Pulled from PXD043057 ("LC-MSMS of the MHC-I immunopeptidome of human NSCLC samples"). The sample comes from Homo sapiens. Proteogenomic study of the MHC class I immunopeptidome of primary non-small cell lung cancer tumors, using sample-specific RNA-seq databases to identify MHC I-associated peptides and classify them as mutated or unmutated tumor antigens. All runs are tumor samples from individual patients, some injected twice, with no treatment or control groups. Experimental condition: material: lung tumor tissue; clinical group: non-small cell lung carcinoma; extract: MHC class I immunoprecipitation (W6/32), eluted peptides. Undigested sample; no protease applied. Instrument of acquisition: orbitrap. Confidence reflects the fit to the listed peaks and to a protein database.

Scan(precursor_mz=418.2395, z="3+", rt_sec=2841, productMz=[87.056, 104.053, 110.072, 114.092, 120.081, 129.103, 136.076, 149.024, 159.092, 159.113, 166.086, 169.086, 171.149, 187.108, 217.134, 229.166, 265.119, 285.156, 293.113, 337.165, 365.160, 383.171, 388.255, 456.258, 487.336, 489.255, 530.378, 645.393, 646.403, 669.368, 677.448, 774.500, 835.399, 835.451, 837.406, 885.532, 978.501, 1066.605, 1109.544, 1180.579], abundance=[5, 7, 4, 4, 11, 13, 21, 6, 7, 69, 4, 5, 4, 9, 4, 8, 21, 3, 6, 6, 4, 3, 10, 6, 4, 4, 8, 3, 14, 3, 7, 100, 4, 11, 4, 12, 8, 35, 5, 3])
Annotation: 774.500 -> y6; 159.113 -> a2; 1066.605 -> y8; 136.076 -> Imm-Y; 265.119 -> YE-CO internal; 129.103 -> y1-H2O; 885.532 -> y7-H2O; 120.081 -> Imm-F; 187.108 -> b2; 530.378 -> y4; 677.448 -> y5; 293.113 -> YE internal
Interpretation: SVYEPFKVRK (confidence 90%)
Chemical formula: C59H93N15O15
Monoisotopic mass: 1251.6976 Da
Mass error: -0.7 ppm
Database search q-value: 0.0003
Organism: Homo sapiens
Neutral mass: 1251.697 Da
Order not shown by the fragments: S1-V2, Y3-E4, K7-K10